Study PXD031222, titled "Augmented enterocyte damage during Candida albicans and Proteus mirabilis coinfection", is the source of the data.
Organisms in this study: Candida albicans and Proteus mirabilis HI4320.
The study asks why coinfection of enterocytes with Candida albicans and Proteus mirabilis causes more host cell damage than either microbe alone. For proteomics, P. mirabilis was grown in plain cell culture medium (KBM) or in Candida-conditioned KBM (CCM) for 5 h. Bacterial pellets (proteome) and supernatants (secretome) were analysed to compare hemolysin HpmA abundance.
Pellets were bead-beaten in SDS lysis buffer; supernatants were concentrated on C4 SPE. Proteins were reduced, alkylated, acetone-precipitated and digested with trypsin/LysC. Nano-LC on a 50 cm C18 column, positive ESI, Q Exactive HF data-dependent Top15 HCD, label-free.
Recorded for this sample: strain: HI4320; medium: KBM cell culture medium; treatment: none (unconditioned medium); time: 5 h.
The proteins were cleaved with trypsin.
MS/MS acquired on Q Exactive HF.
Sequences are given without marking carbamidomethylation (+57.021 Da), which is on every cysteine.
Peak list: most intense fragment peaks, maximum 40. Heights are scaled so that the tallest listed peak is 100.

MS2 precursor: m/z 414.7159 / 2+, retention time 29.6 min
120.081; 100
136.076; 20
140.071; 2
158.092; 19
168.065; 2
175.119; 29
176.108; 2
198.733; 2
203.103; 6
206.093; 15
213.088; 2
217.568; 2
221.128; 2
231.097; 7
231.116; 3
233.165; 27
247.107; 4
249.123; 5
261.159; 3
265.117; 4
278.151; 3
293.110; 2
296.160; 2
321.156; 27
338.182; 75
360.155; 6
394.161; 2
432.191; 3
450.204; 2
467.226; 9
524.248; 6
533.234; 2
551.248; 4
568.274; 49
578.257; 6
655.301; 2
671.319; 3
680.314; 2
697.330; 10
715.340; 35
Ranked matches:
* LFYGSGGK [probable]
PTMs: none
Elemental formula: C39H57N9O11
Monoisotopic mass: 827.4178 Da
Error: -0.6 ppm
Share of listed intensity explained: 49%
Bond coverage: 3 of 7
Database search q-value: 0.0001
Matched peaks:
m/z 120.08: imm F
m/z 568.27: b5
m/z 715.34: y7
m/z 233.17: a2
m/z 136.08: imm Y
m/z 697.33: y7-H2O
m/z 551.25: y6-NH3
m/z 261.16: b2